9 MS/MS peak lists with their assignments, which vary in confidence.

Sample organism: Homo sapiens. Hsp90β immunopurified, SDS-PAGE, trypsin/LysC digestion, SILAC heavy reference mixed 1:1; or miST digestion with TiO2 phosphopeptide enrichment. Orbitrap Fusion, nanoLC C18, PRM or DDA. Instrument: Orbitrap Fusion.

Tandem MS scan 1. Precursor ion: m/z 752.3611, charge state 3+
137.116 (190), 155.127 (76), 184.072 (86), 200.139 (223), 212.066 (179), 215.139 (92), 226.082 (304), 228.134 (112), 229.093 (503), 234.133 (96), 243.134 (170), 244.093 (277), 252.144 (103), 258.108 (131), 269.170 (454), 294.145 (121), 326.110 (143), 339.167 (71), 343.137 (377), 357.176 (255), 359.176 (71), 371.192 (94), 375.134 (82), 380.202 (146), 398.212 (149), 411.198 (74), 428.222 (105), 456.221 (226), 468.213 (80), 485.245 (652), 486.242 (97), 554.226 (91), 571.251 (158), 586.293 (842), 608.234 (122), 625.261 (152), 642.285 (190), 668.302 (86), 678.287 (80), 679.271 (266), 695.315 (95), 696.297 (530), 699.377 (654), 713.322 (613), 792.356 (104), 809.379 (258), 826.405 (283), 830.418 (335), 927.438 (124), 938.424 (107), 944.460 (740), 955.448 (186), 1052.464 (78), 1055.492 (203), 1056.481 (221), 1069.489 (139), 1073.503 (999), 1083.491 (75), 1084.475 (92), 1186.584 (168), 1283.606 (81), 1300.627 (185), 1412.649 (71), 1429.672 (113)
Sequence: NNNIDAAIENIENMLTSENK(+8) (99%)
Modifications: a heavy SILAC label on K20
Theoretical neutral mass: 2254.0627 Da
Explained intensity: 91%
Fragment ions:
| m/z | ion |
|---|---|
| 155.127 | y1 |
| 269.170 | y2 |
| 398.212 | y3 |
| 485.245 | y4 |
| 586.293 | y5 |
| 699.377 | y6 |
| 830.418 | y7 |
| 944.460 | y8 |
| 1073.503 | y9 |
| 1186.584 | y10 |
| 1300.627 | y11 |
| 1429.672 | y12 |
| 229.093 | b2 |
| 343.137 | b3 |
| 456.221 | b4 |
| 571.251 | b5 |
| 642.285 | b6 |
| 713.322 | b7 |
| 826.405 | b8 |
| 955.448 | b9 |
| 1069.489 | b10 |
| 137.116 | y1-18 |
| 252.144 | y2-17 |
| 380.202 | y3-18 |
| 927.438 | y8-17 |
| 1055.492 | y9-18 |
| 1056.481 | y9-17 |
| 1283.606 | y11-17 |
| 1412.649 | y12-17 |
| 212.066 | b2-17 |
| 326.110 | b3-17 |
| 554.226 | b5-17 |
| 625.261 | b6-17 |
| 695.315 | b7-18 |
| 696.297 | b7-17 |
| 809.379 | b8-17 |
| 938.424 | b9-17 |
| 1052.464 | b10-17 |
| 428.222 | a4 |
| 200.139 | internal NI-28 |
| 215.139 | internal LT |
| 226.082 | internal EN-18 |
| 228.134 | internal NI |
| 243.134 | internal IE |
| 244.093 | internal EN |
| 258.108 | internal DAA |
| 339.167 | internal IEN-18 |
| 357.176 | internal IEN |
| 359.176 | internal NML |
| 371.192 | internal IDAA |
| 375.134 | internal ENM |
| 486.242 | y4 iso1 |

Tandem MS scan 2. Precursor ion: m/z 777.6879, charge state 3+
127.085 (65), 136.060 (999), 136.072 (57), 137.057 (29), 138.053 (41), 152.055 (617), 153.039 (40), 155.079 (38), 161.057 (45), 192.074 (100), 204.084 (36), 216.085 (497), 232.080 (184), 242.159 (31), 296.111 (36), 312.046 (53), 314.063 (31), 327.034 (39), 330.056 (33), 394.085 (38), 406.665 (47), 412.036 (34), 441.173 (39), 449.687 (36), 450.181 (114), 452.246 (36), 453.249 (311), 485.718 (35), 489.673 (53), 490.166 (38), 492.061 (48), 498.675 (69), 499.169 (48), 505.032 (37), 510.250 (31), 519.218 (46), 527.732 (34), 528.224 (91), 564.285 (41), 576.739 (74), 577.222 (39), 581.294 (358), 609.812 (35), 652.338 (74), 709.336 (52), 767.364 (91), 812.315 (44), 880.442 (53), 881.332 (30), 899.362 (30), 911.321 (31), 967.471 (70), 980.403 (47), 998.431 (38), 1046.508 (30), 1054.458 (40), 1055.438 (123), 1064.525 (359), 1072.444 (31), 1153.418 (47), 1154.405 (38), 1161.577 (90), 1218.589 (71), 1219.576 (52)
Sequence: QLSHDHES(ph)VGPPSLDAQPNSK(+8) (55%); alternatively QLS(ph)HDHESVGPPSLDAQPNSK(+8) (40%)
These differ only in where the modification sits.
Fragment ions under the best match:
| m/z | ion |
|---|---|
| 242.159 | y2 |
| 453.249 | y4 |
| 581.294 | y5 |
| 652.338 | y6 |
| 767.364 | y7 |
| 880.442 | y8 |
| 967.471 | y9 |
| 1064.525 | y10 |
| 1161.577 | y11 |
| 1218.589 | y12 |
| 609.812 | y12(2+) |
| 564.285 | y5-17 |
| 1046.508 | y10-18 |
| 498.675 | b8-18(2+) |
| 499.169 | b8-17(2+) |
| 1072.444 | b10-98 |
| 1153.418 | b10-17 |
| 510.250 | internal PPSLD |
| 1154.405 | b10-17 iso1 |
| 1219.576 | y12 iso1 |

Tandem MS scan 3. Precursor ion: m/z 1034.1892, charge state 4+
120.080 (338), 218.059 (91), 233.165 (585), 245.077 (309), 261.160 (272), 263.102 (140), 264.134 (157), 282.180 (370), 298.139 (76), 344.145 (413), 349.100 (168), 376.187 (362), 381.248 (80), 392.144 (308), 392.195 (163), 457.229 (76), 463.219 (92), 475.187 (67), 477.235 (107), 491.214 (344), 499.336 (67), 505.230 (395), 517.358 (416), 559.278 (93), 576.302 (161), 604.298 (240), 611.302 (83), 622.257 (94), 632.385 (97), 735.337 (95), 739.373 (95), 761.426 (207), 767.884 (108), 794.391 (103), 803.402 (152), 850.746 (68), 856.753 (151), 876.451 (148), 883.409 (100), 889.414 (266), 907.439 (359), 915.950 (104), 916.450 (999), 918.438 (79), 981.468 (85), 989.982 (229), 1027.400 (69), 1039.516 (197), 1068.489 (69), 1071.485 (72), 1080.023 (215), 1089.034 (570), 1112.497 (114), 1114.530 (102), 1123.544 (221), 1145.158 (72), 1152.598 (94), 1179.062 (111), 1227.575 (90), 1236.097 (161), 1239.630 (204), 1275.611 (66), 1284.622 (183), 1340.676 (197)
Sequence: IFDEVMGC(cam)FSDS(ph)PPQS(ph)PTFPEAGHTSLYDEDK(+8)VPR(+10) (75%); alternatively IFDEVMGC(cam)FS(ph)DSPPQS(ph)PTFPEAGHTSLYDEDK(+8)VPR(+10) (20%)
These differ only in where the modification sits.
Fragment ions under the best match:
| m/z | ion |
|---|---|
| 282.180 | y2 |
| 381.248 | y3 |
| 517.358 | y4 |
| 632.385 | y5 |
| 761.426 | y6 |
| 876.451 | y7 |
| 1039.516 | y8 |
| 1152.598 | y9 |
| 1239.630 | y10 |
| 1340.676 | y11 |
| 739.373 | y12(2+) |
| 767.884 | y13(2+) |
| 803.402 | y14(2+) |
| 916.450 | y16(2+) |
| 611.302 | y16(3+) |
| 989.982 | y17(2+) |
| 1089.034 | y19(2+) |
| 889.414 | y23(3+) |
| 261.160 | b2 |
| 376.187 | b3 |
| 505.230 | b4 |
| 604.298 | b5 |
| 735.337 | b6 |
| 794.391 | y14-18(2+) |
| 907.439 | y16-18(2+) |
| 981.468 | y17-17(2+) |
| 1080.023 | y19-18(2+) |
| 1123.544 | y20-98(2+) |
| 1236.097 | y22-98(2+) |
| 1284.622 | y23-98(2+) |
| 233.165 | a2 |
| 477.235 | a4 |
| 576.302 | a5 |
| 218.059 | internal GC(cam) |
| 245.077 | internal DE |
| 263.102 | internal FD |
| 298.139 | internal PEA |
| 344.145 | internal DEV |
| 349.100 | internal MGC(cam) |
| 392.144 | internal FDE |
| 475.187 | internal DEVM |
| 491.214 | internal FDEV |
| 120.080 | imm F |

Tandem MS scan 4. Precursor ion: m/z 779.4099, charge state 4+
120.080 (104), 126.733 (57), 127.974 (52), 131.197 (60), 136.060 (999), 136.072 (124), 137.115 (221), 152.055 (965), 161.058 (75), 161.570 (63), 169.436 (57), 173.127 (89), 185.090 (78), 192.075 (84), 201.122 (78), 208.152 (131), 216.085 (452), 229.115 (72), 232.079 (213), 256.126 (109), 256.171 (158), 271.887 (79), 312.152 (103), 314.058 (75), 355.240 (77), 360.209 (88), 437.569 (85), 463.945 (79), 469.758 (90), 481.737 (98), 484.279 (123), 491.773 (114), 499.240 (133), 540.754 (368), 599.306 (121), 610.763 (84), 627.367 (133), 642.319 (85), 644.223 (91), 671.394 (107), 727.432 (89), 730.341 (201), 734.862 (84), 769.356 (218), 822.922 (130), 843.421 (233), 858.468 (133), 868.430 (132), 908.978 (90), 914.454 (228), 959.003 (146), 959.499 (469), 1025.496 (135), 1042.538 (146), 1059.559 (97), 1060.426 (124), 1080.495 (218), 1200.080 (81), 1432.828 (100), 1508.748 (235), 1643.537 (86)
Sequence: TS(ph)PK(+8)PAVVETVTTAK(+8)PQQIQALMDEVTK(+8) (90%); alternatively T(ph)SPK(+8)PAVVETVTTAK(+8)PQQIQALMDEVTK(+8) (5%)
These differ only in where the modification sits.
Modifications: phosphorylation on S2, a heavy SILAC label on K4, a heavy SILAC label on K15 and a heavy SILAC label on K28
Theoretical neutral mass: 3113.6146 Da
Explained intensity: 46%
Fragment ions under the best match:
| m/z | ion |
|---|---|
| 256.171 | y2 |
| 355.240 | y3 |
| 484.279 | y4 |
| 599.306 | y5 |
| 730.341 | y6 |
| 843.421 | y7 |
| 914.454 | y8 |
| 1042.538 | y9 |
| 642.319 | y11(2+) |
| 1508.748 | y13 |
| 822.922 | y14(2+) |
| 858.468 | y15(2+) |
| 908.978 | y16(2+) |
| 959.499 | y17(2+) |
| 1059.559 | y19(2+) |
| 769.356 | b7 |
| 868.430 | b8 |
| 499.240 | b9(2+) |
| 137.115 | y1-18 |
| 120.080 | y2-17(2+) |
| 1025.496 | y9-17 |
| 671.394 | b7-98 |
| 1080.495 | b10-18 |
| 540.754 | b10-18(2+) |
| 173.127 | internal TV-28 |
| 201.122 | internal TV |
| 208.152 | internal AK(+8) |
| 229.115 | internal VE |

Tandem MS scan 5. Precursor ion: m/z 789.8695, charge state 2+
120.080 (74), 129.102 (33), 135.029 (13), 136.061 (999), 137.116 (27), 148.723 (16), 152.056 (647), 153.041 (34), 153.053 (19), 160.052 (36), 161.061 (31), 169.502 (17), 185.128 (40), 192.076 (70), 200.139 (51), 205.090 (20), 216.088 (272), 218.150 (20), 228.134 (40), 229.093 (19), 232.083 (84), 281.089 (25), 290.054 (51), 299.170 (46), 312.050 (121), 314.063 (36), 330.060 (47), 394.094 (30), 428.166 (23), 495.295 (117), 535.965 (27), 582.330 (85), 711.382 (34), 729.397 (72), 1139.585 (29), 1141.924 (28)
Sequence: NLNNS(ph)NLFSPVNR(+10) (95%)
Modifications: phosphorylation on S5 and a heavy SILAC label on R13
Theoretical neutral mass: 1577.7227 Da
Explained intensity: 18%
Fragment ions:
| m/z | ion |
|---|---|
| 185.128 | y1 |
| 299.170 | y2 |
| 495.295 | y4 |
| 582.330 | y5 |
| 729.397 | y6 |
| 228.134 | b2 |
| 711.382 | y6-18 |
| 1139.585 | y10-98 |
| 200.139 | a2 |
| 120.080 | imm F |

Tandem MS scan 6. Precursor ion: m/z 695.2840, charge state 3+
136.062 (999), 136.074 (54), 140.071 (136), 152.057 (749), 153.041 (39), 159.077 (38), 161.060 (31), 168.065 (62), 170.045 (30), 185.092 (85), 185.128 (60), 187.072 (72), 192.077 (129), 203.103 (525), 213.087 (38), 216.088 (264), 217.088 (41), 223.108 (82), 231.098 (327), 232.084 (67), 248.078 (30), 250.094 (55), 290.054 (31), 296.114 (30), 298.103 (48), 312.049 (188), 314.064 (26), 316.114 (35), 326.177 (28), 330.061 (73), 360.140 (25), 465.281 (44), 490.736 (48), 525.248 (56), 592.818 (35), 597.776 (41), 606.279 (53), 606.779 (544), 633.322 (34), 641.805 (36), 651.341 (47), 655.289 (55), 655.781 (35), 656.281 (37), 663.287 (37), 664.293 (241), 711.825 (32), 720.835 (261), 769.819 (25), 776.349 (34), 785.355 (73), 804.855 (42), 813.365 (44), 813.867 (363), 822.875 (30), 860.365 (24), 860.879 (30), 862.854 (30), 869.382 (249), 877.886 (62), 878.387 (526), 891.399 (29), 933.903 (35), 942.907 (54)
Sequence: TEEGEIDYS(ph)AEEGENR(+10)R(+10) (99%)
Modifications: phosphorylation on S9, a heavy SILAC label on R16 and a heavy SILAC label on R17
Theoretical neutral mass: 2082.8282 Da
Explained intensity: 47%
Fragment ions:
| m/z | ion |
|---|---|
| 185.128 | y1 |
| 465.281 | y3 |
| 651.341 | y5 |
| 326.177 | y5(2+) |
| 490.736 | y8(2+) |
| 769.819 | y12(2+) |
| 862.854 | y14(2+) |
| 231.098 | b2 |
| 360.140 | b3 |
| 633.322 | y5-18 |
| 525.248 | y9-98(2+) |
| 606.779 | y10-98(2+) |
| 664.293 | y11-98(2+) |
| 720.835 | y12-98(2+) |
| 785.355 | y13-98(2+) |
| 813.867 | y14-98(2+) |
| 878.387 | y15-98(2+) |
| 942.907 | y16-98(2+) |
| 213.087 | b2-18 |
| 203.103 | a2 |
| 159.077 | internal EG-28 |
| 187.072 | internal EG |
| 298.103 | internal EEG-18 |
| 316.114 | internal EEG |
| 136.074 | imm Y |

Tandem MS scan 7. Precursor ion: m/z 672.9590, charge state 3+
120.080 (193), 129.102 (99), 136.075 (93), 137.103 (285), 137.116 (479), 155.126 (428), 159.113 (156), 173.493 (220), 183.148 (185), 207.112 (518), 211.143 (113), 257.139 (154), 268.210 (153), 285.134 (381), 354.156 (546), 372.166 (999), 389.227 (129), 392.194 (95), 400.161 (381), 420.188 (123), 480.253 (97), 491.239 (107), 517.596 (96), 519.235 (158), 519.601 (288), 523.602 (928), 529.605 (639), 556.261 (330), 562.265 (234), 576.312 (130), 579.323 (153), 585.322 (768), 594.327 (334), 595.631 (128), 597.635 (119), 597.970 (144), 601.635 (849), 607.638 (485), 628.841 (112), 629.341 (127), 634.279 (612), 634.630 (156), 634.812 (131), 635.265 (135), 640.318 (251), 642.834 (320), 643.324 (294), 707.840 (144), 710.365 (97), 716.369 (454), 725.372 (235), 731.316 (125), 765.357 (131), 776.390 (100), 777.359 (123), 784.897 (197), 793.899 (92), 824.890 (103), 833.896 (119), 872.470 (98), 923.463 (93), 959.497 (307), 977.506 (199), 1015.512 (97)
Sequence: no confident match

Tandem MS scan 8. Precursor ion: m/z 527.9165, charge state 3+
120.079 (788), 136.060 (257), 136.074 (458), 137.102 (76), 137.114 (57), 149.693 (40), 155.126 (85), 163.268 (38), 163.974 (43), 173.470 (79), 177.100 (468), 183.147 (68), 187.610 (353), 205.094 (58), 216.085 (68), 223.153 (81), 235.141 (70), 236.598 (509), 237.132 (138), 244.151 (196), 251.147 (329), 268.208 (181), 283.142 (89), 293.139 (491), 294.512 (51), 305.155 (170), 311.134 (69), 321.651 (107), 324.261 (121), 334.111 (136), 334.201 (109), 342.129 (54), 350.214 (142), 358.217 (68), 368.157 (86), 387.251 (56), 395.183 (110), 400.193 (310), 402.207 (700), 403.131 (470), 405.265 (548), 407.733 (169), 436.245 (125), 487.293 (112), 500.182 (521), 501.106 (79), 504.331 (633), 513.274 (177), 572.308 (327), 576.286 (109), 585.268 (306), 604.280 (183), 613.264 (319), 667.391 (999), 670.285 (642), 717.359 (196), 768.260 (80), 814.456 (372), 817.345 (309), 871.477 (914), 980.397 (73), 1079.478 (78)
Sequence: S(ph)R(+10)S(ph)PLGFYVHLK(+8) (99%)
Modifications: phosphorylation on S1, a heavy SILAC label on R2, phosphorylation on S3 and a heavy SILAC label on K12
Theoretical neutral mass: 1580.7272 Da
Explained intensity: 67%
Fragment ions:
| m/z | ion |
|---|---|
| 155.126 | y1 |
| 268.208 | y2 |
| 405.265 | y3 |
| 504.331 | y4 |
| 667.391 | y5 |
| 334.201 | y5(2+) |
| 814.456 | y6 |
| 407.733 | y6(2+) |
| 871.477 | y7 |
| 436.245 | y7(2+) |
| 334.111 | b2 |
| 501.106 | b3 |
| 768.260 | b6 |
| 137.114 | y1-18 |
| 387.251 | y3-18 |
| 403.131 | b3-98 |
| 500.182 | b4-98 |
| 613.264 | b5-98 |
| 670.285 | b6-98 |
| 817.345 | b7-98 |
| 1079.478 | b9-98 |
| 177.100 | internal GF-28 |
| 205.094 | internal GF |
| 223.153 | internal HL-28 |
| 237.132 | internal VH |
| 251.147 | internal HL |
| 283.142 | internal FY-28 |
| 311.134 | internal FY |
| 350.214 | internal VHL |
| 368.157 | internal GFY |
| 400.193 | internal YVH |
| 513.274 | internal YVHL |
| 120.079 | imm F |
| 136.074 | imm Y |

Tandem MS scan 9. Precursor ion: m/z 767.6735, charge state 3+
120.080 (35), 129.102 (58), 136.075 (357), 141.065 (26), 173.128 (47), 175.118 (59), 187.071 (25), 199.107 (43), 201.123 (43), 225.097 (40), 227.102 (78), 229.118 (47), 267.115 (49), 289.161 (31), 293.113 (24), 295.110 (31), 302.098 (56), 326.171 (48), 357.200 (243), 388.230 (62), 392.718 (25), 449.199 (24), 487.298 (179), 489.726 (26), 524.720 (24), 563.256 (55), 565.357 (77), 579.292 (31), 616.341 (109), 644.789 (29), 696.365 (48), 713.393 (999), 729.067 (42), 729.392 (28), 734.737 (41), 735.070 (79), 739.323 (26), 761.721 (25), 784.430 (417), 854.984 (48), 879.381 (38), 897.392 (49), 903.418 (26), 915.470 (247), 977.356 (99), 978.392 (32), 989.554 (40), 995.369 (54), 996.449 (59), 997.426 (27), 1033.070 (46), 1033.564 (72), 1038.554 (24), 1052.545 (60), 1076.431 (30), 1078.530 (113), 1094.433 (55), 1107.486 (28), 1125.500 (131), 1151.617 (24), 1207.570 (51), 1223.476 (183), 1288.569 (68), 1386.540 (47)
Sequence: KAYS(ph)FC(cam)GTVEYMAPEVVNR (98%)
Modifications: phosphorylation on S4 and carbamidomethylation on C6
Theoretical neutral mass: 2300.0007 Da
Explained intensity: 80%
Fragment ions:
| m/z | ion |
|---|---|
| 175.118 | y1 |
| 289.161 | y2 |
| 388.230 | y3 |
| 487.298 | y4 |
| 616.341 | y5 |
| 713.393 | y6 |
| 357.200 | y6(2+) |
| 784.430 | y7 |
| 392.718 | y7(2+) |
| 915.470 | y8 |
| 1078.530 | y9 |
| 1207.570 | y10 |
| 995.369 | b8 |
| 1094.433 | b9 |
| 1223.476 | b10 |
| 1386.540 | b11 |
| 696.365 | y6-17 |
| 579.292 | b5-98 |
| 739.323 | b6-98 |
| 897.392 | b8-98 |
| 977.356 | b8-18 |
| 449.199 | b8-98(2+) |
| 1076.431 | b9-18 |
| 1125.500 | b10-98 |
| 563.256 | b10-98(2+) |
| 1288.569 | b11-98 |
| 644.789 | b11-98(2+) |
| 173.128 | internal TV-28 |
| 199.107 | internal PE-28 |
| 201.123 | internal TV |
| 227.102 | internal PE |
| 229.118 | internal VE |
| 267.115 | internal YM-28 |
| 293.113 | internal EY |
| 295.110 | internal YM |
| 326.171 | internal PEV |
| 120.080 | imm F |
| 136.075 | imm Y |